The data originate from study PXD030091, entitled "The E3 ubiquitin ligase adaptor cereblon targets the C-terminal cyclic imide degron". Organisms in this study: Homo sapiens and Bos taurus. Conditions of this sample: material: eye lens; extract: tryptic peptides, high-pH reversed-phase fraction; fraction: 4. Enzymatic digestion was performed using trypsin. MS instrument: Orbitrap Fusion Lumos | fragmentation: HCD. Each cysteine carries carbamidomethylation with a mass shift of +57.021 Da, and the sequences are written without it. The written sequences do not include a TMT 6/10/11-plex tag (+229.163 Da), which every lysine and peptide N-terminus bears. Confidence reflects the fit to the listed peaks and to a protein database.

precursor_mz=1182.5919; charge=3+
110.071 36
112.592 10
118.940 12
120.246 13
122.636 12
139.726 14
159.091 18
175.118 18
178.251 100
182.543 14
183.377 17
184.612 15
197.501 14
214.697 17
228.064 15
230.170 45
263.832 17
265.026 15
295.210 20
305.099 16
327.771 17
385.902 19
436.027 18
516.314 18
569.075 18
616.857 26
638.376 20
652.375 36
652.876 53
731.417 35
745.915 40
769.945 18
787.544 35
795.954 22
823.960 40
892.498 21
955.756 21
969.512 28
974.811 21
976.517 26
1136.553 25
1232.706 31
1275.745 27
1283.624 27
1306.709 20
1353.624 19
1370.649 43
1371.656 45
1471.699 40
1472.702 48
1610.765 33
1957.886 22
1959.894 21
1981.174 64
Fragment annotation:
175.12 → y(1)
516.31 → y(4)
976.52 → y(8)
1136.55 → y(9)
1283.62 → y(10)
1370.65 → y(11)
1471.70 → y(12)
1957.89 → y(16)
787.54 → b(3)
1232.71 → b(7)
616.86 → b(7) 2+
652.38 → b(8) 2+
969.51 → b(13) 2+
1353.62 → y(11)-NH3
110.07 → H immonium
159.09 → W immonium
230.17 → tag ion
652.88 → b(8) 2+ M+1
1371.66 → y(11) M+1
1472.70 → y(12) M+1
Peptide: SLKVECGAWVGYEHTSFCGQQFVLER - highly likely, 90%
Mods: only the fixed ones
Molecular formula: C153[13C]8H243N39[15N]2O45S2
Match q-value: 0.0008
From protein: Beta-crystallin A3 (CRYBA1, P11843)
Measured neutral mass: 3544.754 Da
Order taken from the database: S1-K3, V4-G7, W9-V10, G11-E13, G19-F22, V23-E25